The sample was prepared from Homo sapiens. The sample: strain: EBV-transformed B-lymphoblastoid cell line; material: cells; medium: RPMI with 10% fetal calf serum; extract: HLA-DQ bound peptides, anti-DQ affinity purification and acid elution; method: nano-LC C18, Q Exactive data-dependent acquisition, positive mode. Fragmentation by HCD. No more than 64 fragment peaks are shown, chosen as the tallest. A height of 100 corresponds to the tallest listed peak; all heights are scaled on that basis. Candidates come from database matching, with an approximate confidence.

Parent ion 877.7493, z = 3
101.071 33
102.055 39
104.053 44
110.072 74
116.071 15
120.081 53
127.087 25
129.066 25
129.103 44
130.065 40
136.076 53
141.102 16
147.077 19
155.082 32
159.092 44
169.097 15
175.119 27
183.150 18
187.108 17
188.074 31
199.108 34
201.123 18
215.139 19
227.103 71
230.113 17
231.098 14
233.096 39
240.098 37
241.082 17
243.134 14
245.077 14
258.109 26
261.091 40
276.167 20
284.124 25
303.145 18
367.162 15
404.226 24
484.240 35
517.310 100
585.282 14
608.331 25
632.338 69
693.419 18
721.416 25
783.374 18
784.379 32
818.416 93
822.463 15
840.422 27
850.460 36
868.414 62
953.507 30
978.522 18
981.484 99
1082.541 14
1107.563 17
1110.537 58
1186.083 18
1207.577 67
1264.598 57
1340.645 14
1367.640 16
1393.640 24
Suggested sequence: MEPRAPWIEQEGPEYWDLQTR (confidence 99%)
PTMs: none
Elemental formula: C118H171N31O36S
Calculated monoisotopic mass: 2630.2224 Da
Mass error: +1.4 ppm
Matched intensity: 64%
Cleavages seen: 13 of 20
Order taken from the database: M1-E2, P3-A5, P6-W7, I8-E9, P13-Y15
Assignments: 175.119 [y1], 276.167 [y2], 404.226 [y3], 517.310 [y4], 632.338 [y5], 818.416 [y6], 1207.577 [y9], 1264.598 [y10], 1393.640 [y11], 1186.083 [y19++], 261.091 [b2], 585.282 [b5], 868.414 [b7], 1110.537 [b9], 1367.640 [b11], 233.096 [a2], 840.422 [a7], 1082.541 [a9], 127.087 [internal GP-CO], 141.102 [internal AP-CO], 155.082 [internal GP], 169.097 [internal AP], 199.108 [internal EP-CO], 215.139 [internal IE-CO], 227.103 [internal EP], 230.113 [internal QT], 240.098 [internal EQ-H2O], 243.134 [internal IE], 258.109 [internal EQ], 284.124 [internal EGP], 608.331 [internal PRAPW], 721.416 [internal PRAPWI], 101.071 [immonium Q], 102.055 [immonium E], 104.053 [immonium M], 136.076 [immonium Y], 159.092 [immonium W]